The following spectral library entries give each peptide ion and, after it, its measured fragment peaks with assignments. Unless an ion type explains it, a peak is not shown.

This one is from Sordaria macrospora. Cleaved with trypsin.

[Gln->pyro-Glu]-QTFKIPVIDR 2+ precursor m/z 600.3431
(84.080,251) immonium K-NH3
(86.097,445) immonium L/I
(120.081,348) immonium F
(169.133,29) int PV-CO
(175.119,672) y1
(183.149,147) int IP-CO
(197.128,73) int PV
(211.144,308) int IP
(276.170,694) int FK
(290.145,61) y2
(310.210,29) int IPV
(403.230,99) y3
(425.238,41) int PVID
(470.237,39) b4-H2O
(488.250,246) b4
(502.298,67) y4
(582.325,93) y5-NH3
(583.323,510) b5-H2O
(712.436,1000) y6
(840.523,126) y7
Estimated confidence: very strong, 99%

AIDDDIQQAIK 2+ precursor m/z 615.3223
(129.102,28) y1-H2O
(130.086,52) y1-NH3
(147.113,96) y1
(157.133,1000) a2
(185.128,241) b2
(200.103,47) int QA
(201.123,54) int ID-CO
(229.118,44) int ID
(231.061,20) int DD
(257.124,34) int QQ
(260.198,38) y2
(300.157,45) b3
(328.161,26) int QQA
(331.233,48) y3
(346.087,76) int DDD
(442.266,38) y4-NH3
(459.171,36) int IDDD
(459.293,62) y4
(530.211,32) b5
(570.329,62) y5-NH3
(587.351,117) y5
(700.435,106) y6
(815.458,106) y7
(899.403,50) b8
(930.491,155) y8
(1045.516,589) y9
Estimated confidence: very strong, 99%